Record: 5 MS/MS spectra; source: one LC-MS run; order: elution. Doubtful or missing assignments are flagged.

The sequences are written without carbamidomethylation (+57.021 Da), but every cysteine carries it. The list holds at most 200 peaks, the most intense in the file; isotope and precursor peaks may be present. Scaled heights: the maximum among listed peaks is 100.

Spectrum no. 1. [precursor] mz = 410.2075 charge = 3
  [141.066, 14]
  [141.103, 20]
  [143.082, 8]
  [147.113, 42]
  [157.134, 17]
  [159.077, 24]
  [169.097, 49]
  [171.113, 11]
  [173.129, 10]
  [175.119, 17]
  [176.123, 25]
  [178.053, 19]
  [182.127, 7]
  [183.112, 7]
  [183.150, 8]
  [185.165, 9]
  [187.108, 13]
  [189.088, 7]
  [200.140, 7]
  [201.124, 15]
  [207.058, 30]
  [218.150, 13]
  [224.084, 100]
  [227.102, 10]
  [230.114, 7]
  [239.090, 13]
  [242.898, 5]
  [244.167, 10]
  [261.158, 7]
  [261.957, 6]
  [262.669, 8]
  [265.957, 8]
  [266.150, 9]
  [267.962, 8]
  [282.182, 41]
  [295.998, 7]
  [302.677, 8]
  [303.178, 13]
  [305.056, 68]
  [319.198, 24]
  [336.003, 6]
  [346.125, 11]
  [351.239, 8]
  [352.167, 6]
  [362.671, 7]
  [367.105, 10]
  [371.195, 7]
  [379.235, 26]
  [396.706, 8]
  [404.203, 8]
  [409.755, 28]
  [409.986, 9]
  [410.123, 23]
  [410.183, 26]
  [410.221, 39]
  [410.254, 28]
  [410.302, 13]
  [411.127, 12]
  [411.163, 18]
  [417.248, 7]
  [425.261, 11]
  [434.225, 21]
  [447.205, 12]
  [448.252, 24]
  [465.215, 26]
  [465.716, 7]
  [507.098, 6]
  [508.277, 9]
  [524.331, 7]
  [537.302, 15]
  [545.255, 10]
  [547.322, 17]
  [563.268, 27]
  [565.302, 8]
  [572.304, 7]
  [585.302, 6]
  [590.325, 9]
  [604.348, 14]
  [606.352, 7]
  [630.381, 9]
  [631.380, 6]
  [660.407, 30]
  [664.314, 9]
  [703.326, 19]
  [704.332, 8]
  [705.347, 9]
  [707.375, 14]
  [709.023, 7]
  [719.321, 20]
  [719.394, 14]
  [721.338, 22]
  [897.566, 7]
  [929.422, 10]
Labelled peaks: 147.113 y(1) +K, 218.150 y(2) +A, 319.198 y(3) +T, 434.225 y(4) +D, 563.268 y(5) +E, 664.314 y(6) +T, 721.338 y(7) +G, 169.097 b(2) +PA, 282.182 b(3) +L, 379.235 b(4) +P, 508.277 b(5) +E, 565.302 b(6) +G, 200.140 y(2)-H2O, 201.124 y(2)-NH3, 545.255 y(5)-H2O, 703.326 y(7)-H2O, 352.167 y(7)-H2O^2, 929.422 y(9)-H2O, 465.215 y(9)-H2O^2, 141.103 a(2), 351.239 a(4), 537.302 a(6), 404.203 prec-H2O^3, 346.125 internal TED, 465.716 y(9)-H2O^2+i, 704.332 y(7)-H2O+i
ID: PALPEGTEDTAK
Match confidence: 0.99
Protein match: Gelsolin (Gsn, P13020)
Protein's organism: Mus musculus
Residues the ladder does not order: P1-A2

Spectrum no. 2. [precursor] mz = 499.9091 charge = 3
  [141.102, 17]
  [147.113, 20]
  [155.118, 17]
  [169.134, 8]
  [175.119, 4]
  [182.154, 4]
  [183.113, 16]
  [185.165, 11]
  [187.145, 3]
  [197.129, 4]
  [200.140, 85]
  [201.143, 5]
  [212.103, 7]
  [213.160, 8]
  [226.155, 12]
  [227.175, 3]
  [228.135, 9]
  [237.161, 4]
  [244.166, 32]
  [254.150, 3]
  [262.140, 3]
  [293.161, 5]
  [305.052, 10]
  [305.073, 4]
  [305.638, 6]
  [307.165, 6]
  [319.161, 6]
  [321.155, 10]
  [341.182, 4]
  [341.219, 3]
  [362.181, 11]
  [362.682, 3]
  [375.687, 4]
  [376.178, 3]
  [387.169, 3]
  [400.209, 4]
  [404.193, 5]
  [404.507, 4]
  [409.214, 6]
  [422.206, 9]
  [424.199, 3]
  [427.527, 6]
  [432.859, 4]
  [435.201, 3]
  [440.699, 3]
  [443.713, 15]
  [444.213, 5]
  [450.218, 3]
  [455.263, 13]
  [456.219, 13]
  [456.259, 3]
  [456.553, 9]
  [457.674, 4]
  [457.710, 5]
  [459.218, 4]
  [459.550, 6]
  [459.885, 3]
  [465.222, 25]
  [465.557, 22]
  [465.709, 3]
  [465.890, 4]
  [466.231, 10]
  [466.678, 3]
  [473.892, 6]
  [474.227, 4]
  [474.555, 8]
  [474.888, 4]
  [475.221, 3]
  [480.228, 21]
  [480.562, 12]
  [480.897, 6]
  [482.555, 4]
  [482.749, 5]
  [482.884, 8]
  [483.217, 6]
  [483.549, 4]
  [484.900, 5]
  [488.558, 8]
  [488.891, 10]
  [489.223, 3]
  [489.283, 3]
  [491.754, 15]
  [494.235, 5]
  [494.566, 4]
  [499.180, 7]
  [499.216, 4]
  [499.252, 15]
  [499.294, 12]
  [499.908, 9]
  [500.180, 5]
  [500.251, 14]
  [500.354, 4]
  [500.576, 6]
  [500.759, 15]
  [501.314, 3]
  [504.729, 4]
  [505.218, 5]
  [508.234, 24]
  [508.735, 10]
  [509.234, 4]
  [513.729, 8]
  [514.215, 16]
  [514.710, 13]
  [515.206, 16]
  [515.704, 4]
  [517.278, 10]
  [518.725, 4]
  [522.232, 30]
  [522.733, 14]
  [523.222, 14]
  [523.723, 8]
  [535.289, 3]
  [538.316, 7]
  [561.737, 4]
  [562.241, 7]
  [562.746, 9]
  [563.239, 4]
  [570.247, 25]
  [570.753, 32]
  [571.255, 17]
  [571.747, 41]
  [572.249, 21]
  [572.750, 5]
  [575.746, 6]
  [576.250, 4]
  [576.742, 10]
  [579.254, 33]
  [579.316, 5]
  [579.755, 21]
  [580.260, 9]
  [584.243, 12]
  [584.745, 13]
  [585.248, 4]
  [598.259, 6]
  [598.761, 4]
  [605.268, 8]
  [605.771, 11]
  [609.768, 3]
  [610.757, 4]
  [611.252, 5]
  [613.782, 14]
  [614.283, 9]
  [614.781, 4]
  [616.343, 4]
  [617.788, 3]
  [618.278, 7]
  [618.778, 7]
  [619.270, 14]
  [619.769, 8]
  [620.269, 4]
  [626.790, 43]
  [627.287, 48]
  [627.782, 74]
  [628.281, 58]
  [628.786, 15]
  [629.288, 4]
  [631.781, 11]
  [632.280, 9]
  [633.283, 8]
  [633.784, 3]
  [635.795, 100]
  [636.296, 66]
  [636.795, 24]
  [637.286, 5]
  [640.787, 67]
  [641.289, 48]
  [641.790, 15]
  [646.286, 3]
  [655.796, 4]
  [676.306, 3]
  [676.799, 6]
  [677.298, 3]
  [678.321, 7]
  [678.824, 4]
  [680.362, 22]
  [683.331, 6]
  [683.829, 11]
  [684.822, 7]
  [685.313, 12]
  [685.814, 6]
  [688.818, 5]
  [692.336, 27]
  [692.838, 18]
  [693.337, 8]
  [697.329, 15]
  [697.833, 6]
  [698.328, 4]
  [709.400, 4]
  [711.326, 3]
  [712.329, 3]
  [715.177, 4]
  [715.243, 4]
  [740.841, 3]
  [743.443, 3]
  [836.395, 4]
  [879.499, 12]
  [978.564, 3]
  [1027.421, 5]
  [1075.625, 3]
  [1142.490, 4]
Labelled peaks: 147.113 y(1) +K, 244.166 y(2) +P, 455.263 y(4) +PN, 513.729 y(8)^2, 579.254 y(9)^2 +M, 635.795 y(10)^2 +L, 424.199 y(10)^3, 692.336 y(11)^2 +I, 228.135 b(2) +NI, 341.219 b(3) +L, 226.155 y(2)-H2O, 341.182 y(3)-NH3, 440.699 y(7)-H2O^2, 504.729 y(8)-H2O^2, 505.218 y(8)-NH3^2, 570.247 y(9)-H2O^2, 626.790 y(10)-H2O^2, 627.287 y(10)-NH3^2, 683.331 y(11)-H2O^2, 683.829 y(11)-NH3^2, 200.140 a(2), 494.235 prec-NH3^3, 499.908 prec^3, 201.143 a(2)+i, 494.566 prec-NH3^3+i, 570.753 y(9)-H2O^2+i, 571.255 y(9)-H2O^2+2i, 579.755 y(9)^2+i, 580.260 y(9)^2+2i, 636.296 y(10)^2+i, 636.795 y(10)^2+2i, 692.838 y(11)^2+i, 693.337 y(11)^2+2i
ID: NILMQLYEPNPK + a calcium ion in place of two protons (+37.947 Da) (site open)
Match confidence: 0.90
Protein match: SPARC-like protein 1 (Sparcl1, P70663)
Protein's organism: Mus musculus

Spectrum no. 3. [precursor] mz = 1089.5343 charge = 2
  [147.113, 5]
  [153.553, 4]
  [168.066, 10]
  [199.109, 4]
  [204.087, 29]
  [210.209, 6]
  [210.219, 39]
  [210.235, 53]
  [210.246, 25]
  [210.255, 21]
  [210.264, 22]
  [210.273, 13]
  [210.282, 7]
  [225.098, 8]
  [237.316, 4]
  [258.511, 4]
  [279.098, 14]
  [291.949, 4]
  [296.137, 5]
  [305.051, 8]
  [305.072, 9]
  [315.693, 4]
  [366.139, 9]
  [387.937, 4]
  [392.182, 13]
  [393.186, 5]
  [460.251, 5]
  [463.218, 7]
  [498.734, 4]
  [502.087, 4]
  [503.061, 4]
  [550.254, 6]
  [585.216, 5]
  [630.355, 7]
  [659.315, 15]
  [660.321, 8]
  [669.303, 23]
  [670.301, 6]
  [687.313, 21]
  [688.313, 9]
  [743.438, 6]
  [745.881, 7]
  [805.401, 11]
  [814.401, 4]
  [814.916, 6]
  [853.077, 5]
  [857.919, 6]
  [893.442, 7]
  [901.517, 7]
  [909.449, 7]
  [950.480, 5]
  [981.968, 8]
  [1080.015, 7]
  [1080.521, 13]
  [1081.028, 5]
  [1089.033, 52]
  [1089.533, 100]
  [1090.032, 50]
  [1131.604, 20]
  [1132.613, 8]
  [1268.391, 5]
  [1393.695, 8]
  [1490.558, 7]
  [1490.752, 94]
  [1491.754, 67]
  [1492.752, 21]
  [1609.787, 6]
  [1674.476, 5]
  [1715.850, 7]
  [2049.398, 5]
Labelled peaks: 460.251 y(4), 630.355 y(6) +GL, 743.438 y(7) +L, 901.517 y(9) +SA, 1131.604 y(11) +TE, 1393.695 y(13) +FD, 1490.752 y(14) +P, 745.881 y(14)^2, 814.401 y(15)^2 +H, 857.919 y(16)^2 +S, 893.442 y(17)^2 +A, 279.098 b(2) +DY, 392.182 b(3) +L, 463.218 b(4) +A, 550.254 b(5) +S, 687.313 b(6) +H, 1609.787 y(15)-H2O, 805.401 y(15)-H2O^2, 669.303 b(6)-H2O, 659.315 a(6), 1080.015 prec-H2O^2, 1080.521 prec-NH3^2, 1089.033 prec^2, 199.109 internal TP, 225.098 internal SH, 296.137 internal ASH, 393.186 internal ASHP, 660.321 a(6)+i, 670.301 b(6)-H2O+i, 688.313 b(6)+i, 1081.028 prec-NH3^2+i, 1089.533 prec^2+i, 1090.032 prec^2+2i, 1132.613 y(11)+i, 1491.754 y(14)+i, 1492.752 y(14)+2i
ID: DYLASHPFDTESALGLSTPR picked at isotope +1
Match confidence: 0.99
Protein match: Inter-alpha-trypsin inhibitor heavy chain H5 (Itih5, Q8BJD1)
Protein's organism: Mus musculus
Residues the ladder does not order: D1-Y2, F8-D9, T10-E11, S12-A13, G15-L16, S17-R20

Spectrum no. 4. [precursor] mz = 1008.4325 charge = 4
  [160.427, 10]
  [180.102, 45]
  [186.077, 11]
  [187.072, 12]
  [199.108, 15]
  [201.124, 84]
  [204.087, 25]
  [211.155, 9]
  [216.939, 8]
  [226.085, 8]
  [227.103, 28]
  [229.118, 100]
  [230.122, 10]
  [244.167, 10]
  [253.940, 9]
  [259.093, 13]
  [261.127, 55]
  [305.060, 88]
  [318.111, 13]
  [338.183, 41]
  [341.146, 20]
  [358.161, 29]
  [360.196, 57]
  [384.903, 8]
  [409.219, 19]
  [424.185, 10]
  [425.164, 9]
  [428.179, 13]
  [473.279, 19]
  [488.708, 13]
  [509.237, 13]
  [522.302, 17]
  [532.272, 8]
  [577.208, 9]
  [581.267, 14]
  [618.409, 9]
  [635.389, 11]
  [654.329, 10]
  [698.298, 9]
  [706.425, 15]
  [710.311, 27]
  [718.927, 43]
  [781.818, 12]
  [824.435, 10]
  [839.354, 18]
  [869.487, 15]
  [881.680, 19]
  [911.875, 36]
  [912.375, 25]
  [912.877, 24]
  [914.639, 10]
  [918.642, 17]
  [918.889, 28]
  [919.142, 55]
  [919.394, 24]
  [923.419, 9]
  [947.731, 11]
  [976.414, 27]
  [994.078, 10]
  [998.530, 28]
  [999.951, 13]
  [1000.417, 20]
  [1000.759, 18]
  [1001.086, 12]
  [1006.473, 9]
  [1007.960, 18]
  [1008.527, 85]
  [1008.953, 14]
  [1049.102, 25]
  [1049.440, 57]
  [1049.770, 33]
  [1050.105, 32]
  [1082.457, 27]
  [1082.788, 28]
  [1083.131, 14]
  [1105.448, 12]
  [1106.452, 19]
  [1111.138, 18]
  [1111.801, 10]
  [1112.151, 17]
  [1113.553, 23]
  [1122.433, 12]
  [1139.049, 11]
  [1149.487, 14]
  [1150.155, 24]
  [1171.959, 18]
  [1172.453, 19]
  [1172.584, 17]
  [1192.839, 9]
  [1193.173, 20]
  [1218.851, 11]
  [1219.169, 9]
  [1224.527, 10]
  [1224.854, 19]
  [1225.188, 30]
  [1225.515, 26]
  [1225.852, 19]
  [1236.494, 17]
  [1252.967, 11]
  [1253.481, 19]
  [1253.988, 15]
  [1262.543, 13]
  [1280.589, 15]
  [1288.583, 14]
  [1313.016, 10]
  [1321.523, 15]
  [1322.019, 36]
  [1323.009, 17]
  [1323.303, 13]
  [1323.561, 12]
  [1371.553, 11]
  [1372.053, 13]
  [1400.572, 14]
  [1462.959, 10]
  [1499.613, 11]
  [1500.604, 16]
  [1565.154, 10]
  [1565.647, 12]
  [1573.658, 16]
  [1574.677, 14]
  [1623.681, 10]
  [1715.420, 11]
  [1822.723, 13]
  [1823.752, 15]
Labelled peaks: 338.183 y(2) +YR, 581.267 y(5) +GGE, 710.311 y(6) +E, 839.354 y(7) +E, 976.414 y(8) +H, 488.708 y(8)^2, 1105.448 y(9) +E, 1236.494 y(10) +M, 781.818 y(12)^2 +YY, 1822.723 y(14) +PY, 911.875 y(14)^2, 1252.967 y(19)^2, 1321.523 y(20)^2 +H, 1499.613 y(24)^2, 1049.102 y(25)^3 +F, 1111.138 y(27)^3 +SV, 1224.527 y(30)^3 +PEN, 918.642 y(30)^4, 229.118 b(2) +VE, 358.161 b(3) +E, 698.298 b(6) +PEN, 1150.155 b(28)^3, 1313.016 y(20)-NH3^2, 201.124 a(2), 341.146 internal PEN, 424.185 internal PYY, 428.179 internal PENS, 230.122 b(2)+i, 912.375 y(14)^2+i, 912.877 y(14)^2+2i, 918.889 y(30)^4+i, 919.142 y(30)^4+2i, 919.394 y(30)^4+3i, 1049.440 y(25)^3+i, 1049.770 y(25)^3+2i, 1050.105 y(25)^3+3i, 1106.452 y(9)+i, 1224.854 y(30)^3+i, 1225.188 y(30)^3+2i, 1225.515 y(30)^3+3i, 1322.019 y(20)^2+i
ID: VEEPENSVFGTVVHYTCEEPYYYMEHEEGGEYR picked at isotope +2
Match confidence: 0.99
Protein match: Complement C1s-1 subcomponent (C1s1, Q8CG14)
Protein's organism: Mus musculus
Residues the ladder does not order: V1-E2, P4-N6, S7-V8, G10-V13, Y15-E19, P20-Y21, G29-E31, Y32-R33

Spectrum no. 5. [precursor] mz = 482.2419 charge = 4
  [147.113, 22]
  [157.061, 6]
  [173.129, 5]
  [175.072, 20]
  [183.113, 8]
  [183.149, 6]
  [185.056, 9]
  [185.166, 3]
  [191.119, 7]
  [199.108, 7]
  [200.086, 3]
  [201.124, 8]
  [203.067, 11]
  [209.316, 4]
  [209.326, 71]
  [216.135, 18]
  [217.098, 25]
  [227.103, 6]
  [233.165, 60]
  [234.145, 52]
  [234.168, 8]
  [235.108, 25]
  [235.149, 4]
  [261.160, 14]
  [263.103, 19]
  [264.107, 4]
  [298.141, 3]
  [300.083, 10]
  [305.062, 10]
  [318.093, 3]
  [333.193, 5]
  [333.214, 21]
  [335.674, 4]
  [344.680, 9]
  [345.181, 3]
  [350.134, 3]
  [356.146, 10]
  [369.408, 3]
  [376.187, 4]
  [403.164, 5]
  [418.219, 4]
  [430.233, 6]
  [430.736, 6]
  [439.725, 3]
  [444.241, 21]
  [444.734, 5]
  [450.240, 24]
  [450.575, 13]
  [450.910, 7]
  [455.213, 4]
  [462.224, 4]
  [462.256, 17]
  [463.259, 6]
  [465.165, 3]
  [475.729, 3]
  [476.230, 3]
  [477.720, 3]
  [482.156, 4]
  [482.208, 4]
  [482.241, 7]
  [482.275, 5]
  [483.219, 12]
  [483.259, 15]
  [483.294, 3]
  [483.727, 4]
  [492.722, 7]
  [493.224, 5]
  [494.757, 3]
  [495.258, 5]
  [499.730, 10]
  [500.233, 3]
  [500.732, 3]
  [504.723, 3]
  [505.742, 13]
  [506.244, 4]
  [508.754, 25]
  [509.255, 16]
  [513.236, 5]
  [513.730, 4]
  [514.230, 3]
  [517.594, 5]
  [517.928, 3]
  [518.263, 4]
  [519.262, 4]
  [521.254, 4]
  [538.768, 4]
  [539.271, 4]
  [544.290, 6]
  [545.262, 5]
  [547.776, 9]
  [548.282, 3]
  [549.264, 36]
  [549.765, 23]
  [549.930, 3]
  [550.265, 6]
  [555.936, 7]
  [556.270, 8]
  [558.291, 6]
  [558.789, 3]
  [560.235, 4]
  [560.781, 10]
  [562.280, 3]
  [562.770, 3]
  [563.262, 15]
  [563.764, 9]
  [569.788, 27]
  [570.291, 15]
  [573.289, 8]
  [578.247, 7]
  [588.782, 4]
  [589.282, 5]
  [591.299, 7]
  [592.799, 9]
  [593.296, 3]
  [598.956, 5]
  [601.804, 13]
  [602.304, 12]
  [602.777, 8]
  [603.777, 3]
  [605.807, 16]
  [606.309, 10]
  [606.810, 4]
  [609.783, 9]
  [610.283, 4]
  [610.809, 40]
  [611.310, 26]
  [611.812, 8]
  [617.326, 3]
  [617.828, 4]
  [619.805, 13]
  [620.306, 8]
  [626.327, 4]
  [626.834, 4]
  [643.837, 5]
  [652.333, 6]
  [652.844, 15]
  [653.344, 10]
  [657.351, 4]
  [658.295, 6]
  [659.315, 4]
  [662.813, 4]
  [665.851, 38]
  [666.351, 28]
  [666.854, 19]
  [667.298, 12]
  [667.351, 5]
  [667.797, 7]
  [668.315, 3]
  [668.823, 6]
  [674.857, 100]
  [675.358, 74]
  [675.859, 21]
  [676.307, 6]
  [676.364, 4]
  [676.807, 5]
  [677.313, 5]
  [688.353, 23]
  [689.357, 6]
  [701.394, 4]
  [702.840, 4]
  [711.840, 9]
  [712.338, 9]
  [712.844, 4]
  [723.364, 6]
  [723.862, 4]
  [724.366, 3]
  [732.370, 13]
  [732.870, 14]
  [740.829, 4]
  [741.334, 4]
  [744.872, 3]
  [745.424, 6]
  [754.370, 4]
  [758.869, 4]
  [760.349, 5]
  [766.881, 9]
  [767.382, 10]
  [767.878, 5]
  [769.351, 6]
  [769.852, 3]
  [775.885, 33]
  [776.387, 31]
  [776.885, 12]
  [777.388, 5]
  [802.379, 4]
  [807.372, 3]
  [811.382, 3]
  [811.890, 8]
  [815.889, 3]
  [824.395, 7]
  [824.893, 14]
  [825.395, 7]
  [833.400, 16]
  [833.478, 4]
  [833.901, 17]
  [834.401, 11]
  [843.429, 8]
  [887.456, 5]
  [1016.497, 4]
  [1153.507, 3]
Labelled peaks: nothing assigned
ID: unidentified

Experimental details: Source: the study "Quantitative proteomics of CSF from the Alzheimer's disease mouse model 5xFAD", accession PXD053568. The sample material stems from Mus musculus. 5 µL CSF digested with LysC/trypsin in ammonium bicarbonate with deoxycholate, reduced and alkylated, STAGE-tip C18 desalting; EASY-nLC 1000, 120 min gradient, Q Exactive HF, DDA and DIA; label-free quantification. Sample conditions: material: cerebrospinal fluid. The digesting enzyme was trypsin. Fragmentation by HCD; spectra measured on Q Exactive HF.